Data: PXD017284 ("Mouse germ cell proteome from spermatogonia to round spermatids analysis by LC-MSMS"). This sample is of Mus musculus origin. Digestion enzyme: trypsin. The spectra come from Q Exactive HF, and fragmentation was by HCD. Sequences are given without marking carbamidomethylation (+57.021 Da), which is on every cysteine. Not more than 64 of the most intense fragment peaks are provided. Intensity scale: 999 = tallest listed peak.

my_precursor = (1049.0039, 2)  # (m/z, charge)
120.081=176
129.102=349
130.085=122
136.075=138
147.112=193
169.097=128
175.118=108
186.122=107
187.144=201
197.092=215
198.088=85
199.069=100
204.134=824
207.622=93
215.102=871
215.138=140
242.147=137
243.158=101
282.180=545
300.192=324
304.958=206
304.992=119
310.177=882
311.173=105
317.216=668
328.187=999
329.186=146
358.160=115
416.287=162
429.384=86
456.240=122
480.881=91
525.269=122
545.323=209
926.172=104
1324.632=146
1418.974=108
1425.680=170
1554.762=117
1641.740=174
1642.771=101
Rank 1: (ac)-ATIQSETDCYDIIEVLGK 99%
Mods: acetylation on the N-terminus; Calculated mass: 2095.9984 Da; Precursor mass error: -2.4 ppm; Matched intensity: 75%; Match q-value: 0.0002; Source protein: Homeodomain-interacting protein kinase 4 (Hipk4, Q3V016); Protein positions: 2-19
Ions assigned:
120.081=176 ?
129.102=349 y1-H2O
130.085=122 y1-NH3
136.075=138 Imm-Y
147.112=193 y1
169.097=128 ?
175.118=108 ?
186.122=107 y2-H2O
187.144=201 int. TI-CO
197.092=215 b2-H2O
198.088=85 ?
199.069=100 ?
204.134=824 y2
207.622=93 ?
215.102=871 b2
215.138=140 int. TI
242.147=137 int. IQ
243.158=101 ?
282.180=545 ?
300.192=324 a3
304.958=206 ?
304.992=119 ?
310.177=882 b3-H2O
311.173=105 ?
317.216=668 y3
328.187=999 b3
329.186=146 ?
358.160=115 ?
416.287=162 y4
429.384=86 ?
456.240=122 b4
480.881=91 ?
525.269=122 b5-H2O
545.323=209 y5
926.172=104 ?
1324.632=146 y11
1418.974=108 ?
1425.680=170 y12
1554.762=117 y13
1641.740=174 y14
1642.771=101 ?